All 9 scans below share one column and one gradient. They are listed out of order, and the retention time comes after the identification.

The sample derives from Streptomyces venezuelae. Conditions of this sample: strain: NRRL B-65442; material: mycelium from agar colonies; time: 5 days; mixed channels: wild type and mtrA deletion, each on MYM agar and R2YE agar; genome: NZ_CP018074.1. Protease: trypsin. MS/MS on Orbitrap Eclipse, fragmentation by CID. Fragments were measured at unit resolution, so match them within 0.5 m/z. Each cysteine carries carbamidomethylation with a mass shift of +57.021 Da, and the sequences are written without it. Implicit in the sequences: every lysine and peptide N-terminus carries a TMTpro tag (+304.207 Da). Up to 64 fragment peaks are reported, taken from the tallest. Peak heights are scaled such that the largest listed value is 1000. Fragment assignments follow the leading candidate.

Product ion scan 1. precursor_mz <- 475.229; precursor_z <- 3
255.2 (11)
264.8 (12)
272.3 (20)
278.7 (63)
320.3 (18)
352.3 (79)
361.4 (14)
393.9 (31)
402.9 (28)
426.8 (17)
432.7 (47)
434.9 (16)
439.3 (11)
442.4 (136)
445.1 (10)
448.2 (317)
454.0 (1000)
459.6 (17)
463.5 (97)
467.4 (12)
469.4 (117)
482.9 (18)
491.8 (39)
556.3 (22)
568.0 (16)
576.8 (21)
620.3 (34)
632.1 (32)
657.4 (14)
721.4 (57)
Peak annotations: 272.3: y2+, 620.3: y5+, 721.4: y6+, 491.8: y8++, 442.4: b1+, 556.3: b2+, 278.7: b2++, 402.9: b4++, 576.8: b7++, 393.9: b4-H2O++, 469.4: parent-H2O+++
Match: HNM[Oxidation]TM[Oxidation]SNPR
Est. probability: 99%
Elution time: 20.8 minutes

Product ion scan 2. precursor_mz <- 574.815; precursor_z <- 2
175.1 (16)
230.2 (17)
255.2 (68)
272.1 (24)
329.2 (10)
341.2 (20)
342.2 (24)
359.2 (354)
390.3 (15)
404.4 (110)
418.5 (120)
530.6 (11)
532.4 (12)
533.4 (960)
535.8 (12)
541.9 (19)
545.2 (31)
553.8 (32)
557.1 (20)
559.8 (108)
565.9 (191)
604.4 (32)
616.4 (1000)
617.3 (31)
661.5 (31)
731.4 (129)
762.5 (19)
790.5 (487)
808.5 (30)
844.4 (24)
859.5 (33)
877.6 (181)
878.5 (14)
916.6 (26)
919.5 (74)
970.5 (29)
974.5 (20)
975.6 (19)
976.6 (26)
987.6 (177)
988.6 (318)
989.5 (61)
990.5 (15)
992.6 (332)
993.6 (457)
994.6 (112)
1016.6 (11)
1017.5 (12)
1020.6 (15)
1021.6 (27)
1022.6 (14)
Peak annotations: 175.1: y1+, 272.1: y2+, 359.2: y3+, 545.2: y5+, 616.4: y6+, 731.4: y7+, 418.5: b1+, 533.4: b2+, 604.4: b3+, 661.5: b4+, 790.5: b5+, 877.6: b6+, 974.5: b7+, 255.2: y2-NH3+, 341.2: y3-H2O+, 342.2: y3-NH3+, 859.5: b6-H2O+, 390.3: a1+, 565.9: parent-H2O++, 617.3: y6+ isotope, 878.5: b6+ isotope
Match: LDAGESPR
Est. probability: 99%
Elution time: 41.6 minutes

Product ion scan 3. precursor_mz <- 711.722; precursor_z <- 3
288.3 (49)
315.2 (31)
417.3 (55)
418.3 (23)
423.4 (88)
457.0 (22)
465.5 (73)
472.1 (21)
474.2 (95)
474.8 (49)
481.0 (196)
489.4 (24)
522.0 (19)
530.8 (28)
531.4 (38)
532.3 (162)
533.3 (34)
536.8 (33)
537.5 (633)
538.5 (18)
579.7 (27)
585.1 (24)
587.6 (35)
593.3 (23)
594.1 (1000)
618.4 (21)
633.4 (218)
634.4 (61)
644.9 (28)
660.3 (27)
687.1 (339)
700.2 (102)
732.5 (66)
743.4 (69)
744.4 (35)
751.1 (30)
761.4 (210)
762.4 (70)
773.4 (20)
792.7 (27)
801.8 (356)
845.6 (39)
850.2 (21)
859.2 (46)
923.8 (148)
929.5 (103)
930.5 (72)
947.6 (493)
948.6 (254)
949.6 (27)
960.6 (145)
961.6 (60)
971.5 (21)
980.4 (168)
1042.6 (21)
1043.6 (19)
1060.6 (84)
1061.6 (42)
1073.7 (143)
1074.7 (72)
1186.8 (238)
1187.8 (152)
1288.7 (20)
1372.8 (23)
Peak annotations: 288.3: y2+, 417.3: y3+, 532.3: y4+, 633.4: y5+, 761.4: y6+, 947.6: y7+, 474.2: y7++, 1060.6: y8+, 530.8: y8++, 587.6: y9++, 1288.7: y10+, 644.9: y10++, 489.4: b2+, 618.4: b3+, 732.5: b4+, 845.6: b5+, 423.4: b5++, 960.6: b6+, 481.0: b6++, 1073.7: b7+, 537.5: b7++, 1186.8: b8+, 594.1: b8++, 1372.8: b9+, 687.1: b9++, 751.1: b10++, 801.8: b11++, 859.2: b12++, 923.8: b13++, 980.4: b14++, 743.4: y6-H2O+, 929.5: y7-H2O+, 1042.6: y8-H2O+, 533.3: y4+ isotope, 634.4: y5+ isotope, 762.4: y6+ isotope, 930.5: y7-H2O+ isotope, 948.6: y7+ isotope, 961.6: b6+ isotope, 1061.6: y8+ isotope, 1074.7: b7+ isotope, 1187.8: b8+ isotope
Match: LAENIDLIWQTDELR
Est. probability: 99%
Elution time: 95.9 minutes

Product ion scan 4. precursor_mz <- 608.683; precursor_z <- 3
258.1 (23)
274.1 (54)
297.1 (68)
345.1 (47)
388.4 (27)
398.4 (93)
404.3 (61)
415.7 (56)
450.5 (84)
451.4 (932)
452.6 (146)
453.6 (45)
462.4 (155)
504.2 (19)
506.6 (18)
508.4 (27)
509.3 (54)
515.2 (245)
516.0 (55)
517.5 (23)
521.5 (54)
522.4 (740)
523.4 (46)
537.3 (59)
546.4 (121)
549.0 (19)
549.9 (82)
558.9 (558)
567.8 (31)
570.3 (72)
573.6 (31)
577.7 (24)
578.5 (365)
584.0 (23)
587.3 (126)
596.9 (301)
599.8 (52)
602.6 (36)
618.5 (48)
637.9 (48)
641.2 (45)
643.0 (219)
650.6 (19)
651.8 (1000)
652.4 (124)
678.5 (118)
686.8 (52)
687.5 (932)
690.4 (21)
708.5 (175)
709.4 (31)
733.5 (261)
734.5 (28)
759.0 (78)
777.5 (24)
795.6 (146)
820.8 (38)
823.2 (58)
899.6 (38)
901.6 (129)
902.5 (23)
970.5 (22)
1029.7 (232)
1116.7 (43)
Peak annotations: 451.4: y1+, 522.4: y2+, 708.5: y4+, 795.6: y5+, 398.4: y5++, 462.4: y6++, 546.4: y8++, 404.3: b1+, 517.5: b2+, 618.5: b3+, 733.5: b4+, 901.6: b6+, 1029.7: b7+, 515.2: b7++, 1116.7: b8+, 558.9: b8++, 587.3: b9++, 651.8: b10++, 687.5: b11++, 777.5: y5-H2O+, 549.9: b8-H2O++, 578.5: b9-H2O++, 643.0: b10-H2O++, 678.5: b11-H2O++, 523.4: y2+ isotope, 709.4: y4+ isotope, 734.5: b4+ isotope, 902.5: b6+ isotope
Match: VLTDPAQSGEAK
Est. probability: 99%
Elution time: 58.9 minutes

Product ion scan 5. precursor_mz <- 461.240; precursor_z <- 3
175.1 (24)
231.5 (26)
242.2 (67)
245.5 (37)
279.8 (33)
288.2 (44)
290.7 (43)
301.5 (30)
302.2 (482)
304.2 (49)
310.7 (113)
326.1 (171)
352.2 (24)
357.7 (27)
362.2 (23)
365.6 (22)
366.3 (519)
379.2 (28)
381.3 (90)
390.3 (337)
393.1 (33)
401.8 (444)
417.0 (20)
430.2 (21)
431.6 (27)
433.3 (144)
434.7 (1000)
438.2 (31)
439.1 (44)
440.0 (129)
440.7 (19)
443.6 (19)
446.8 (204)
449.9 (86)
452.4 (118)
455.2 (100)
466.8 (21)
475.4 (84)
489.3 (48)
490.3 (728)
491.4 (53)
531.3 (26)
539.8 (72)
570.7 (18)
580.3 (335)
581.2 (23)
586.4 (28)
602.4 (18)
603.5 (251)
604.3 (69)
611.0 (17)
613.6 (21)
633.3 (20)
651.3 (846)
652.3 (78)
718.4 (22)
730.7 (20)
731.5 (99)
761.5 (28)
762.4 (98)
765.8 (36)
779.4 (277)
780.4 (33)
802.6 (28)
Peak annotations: 175.1: y1+, 304.2: y2+, 433.3: y3+, 580.3: y4+, 290.7: y4++, 651.3: y5+, 326.1: y5++, 779.4: y6+, 390.3: y6++, 446.8: y7++, 362.2: b1+, 490.3: b2+, 603.5: b3+, 302.2: b3++, 731.5: b4+, 366.3: b4++, 802.6: b5+, 401.8: b5++, 475.4: b6++, 539.8: b7++, 762.4: y6-NH3+, 381.3: y6-H2O++, 491.4: b2+ isotope, 581.2: y4+ isotope, 604.3: b3+ isotope, 652.3: y5+ isotope, 780.4: y6+ isotope
Match: GQIQAM[Oxidation]EER
Est. probability: 99%
Elution time: 36.1 minutes

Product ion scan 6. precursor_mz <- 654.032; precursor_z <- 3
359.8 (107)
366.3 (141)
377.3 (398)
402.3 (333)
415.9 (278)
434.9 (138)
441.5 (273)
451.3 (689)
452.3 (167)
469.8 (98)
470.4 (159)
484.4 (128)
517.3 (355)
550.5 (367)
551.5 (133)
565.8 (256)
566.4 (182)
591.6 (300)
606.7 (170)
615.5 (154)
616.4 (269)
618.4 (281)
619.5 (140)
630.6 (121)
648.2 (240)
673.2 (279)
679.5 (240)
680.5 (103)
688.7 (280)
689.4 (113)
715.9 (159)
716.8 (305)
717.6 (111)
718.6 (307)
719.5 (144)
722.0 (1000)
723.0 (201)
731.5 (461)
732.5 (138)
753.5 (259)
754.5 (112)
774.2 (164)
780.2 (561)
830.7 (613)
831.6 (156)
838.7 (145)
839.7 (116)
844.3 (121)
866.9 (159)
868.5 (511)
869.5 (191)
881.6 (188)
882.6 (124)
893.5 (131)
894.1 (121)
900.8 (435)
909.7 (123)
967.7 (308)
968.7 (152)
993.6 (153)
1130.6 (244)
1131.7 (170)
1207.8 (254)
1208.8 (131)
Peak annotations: 402.3: y4+, 517.3: y5+, 616.4: y6+, 753.5: y7+, 377.3: y7++, 868.5: y8+, 434.9: y8++, 967.7: y9+, 484.4: y9++, 1130.6: y10+, 565.8: y10++, 615.5: y11++, 618.4: b3+, 731.5: b4+, 830.7: b5+, 993.6: b6+, 1207.8: b8+, 673.2: b9++, 780.2: b11++, 844.3: b13++, 893.5: b14++, 648.2: parent-H2O+++, 619.5: b3+ isotope, 732.5: b4+ isotope, 754.5: y7+ isotope, 831.6: b5+ isotope, 869.5: y8+ isotope, 968.7: y9+ isotope, 1131.7: y10+ isotope, 1208.8: b8+ isotope
Match: AEILVYVDHVDGAVR
Est. probability: 99%
Elution time: 81.1 minutes

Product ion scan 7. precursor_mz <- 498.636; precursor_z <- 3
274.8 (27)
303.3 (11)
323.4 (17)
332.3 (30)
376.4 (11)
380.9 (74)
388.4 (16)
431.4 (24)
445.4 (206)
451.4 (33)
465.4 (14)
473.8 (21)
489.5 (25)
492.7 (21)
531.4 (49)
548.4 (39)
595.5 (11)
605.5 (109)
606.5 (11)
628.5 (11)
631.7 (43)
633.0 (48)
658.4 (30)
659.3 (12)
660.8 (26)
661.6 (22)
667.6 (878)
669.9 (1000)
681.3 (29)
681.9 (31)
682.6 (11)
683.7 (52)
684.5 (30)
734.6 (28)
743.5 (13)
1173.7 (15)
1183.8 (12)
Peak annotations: 451.4: y1+, 548.4: y2+, 274.8: y2++, 605.5: y3+, 734.6: y4+, 489.5: b2+, 380.9: b4++, 445.4: b5++, 473.8: b6++, 531.4: y2-NH3+, 492.7: parent-H2O+++, 606.5: y3+ isotope
Match: AIRDEGPK
Est. probability: 99%
Elution time: 41.2 minutes

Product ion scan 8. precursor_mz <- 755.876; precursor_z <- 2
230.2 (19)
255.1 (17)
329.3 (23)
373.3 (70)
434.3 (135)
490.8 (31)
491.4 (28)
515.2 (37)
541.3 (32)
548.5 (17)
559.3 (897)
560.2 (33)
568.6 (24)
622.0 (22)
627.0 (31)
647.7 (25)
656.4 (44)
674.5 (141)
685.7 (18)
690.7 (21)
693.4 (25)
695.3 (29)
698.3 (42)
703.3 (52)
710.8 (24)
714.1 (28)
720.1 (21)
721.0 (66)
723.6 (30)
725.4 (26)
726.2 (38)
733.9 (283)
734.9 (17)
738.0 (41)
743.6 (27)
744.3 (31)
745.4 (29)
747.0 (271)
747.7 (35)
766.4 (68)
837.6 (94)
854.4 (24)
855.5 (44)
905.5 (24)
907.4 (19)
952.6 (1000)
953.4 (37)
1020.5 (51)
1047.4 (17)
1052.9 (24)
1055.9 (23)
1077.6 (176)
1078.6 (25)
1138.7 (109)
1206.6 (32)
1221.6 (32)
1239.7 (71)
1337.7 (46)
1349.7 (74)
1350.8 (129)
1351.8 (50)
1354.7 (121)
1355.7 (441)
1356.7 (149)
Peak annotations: 373.3: y3+, 559.3: y5+, 674.5: y6+, 1020.5: y10+, 1077.6: y11+, 434.3: b1+, 491.4: b2+, 548.5: b3+, 766.4: b5+, 837.6: b6+, 952.6: b7+, 1138.7: b9+, 1239.7: b10+, 541.3: y5-H2O+, 656.4: y6-H2O+, 1221.6: b10-H2O+, 747.0: parent-H2O++, 560.2: y5+ isotope, 1078.6: y11+ isotope
Match: EGGFAADGETPR
Est. probability: 99%
Elution time: 45.1 minutes

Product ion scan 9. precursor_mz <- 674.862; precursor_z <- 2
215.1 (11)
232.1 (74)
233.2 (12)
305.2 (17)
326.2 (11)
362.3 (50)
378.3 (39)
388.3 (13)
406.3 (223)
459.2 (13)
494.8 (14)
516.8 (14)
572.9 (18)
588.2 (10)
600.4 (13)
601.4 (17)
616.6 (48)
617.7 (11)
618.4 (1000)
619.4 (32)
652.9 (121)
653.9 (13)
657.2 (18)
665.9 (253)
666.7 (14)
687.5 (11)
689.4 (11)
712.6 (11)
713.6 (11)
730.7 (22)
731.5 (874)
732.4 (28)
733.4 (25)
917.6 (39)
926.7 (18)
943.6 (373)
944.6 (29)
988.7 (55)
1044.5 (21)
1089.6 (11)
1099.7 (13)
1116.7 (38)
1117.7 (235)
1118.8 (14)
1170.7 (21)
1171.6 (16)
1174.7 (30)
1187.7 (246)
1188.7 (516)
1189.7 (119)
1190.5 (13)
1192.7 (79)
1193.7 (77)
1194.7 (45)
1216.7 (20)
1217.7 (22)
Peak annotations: 232.1: y2+, 618.4: y5+, 943.6: y8+, 406.3: b1+, 616.6: b3+, 731.5: b4+, 917.6: b5+, 988.7: b6+, 1117.7: b7+, 1174.7: b8+, 378.3: a1+, 665.9: parent-H2O++, 617.7: b3+ isotope, 619.4: y5+ isotope, 732.4: b4+ isotope, 944.6: y8+ isotope, 1118.8: b7+ isotope
Match: TPLDWAEGR
Est. probability: 99%
Elution time: 69.0 minutes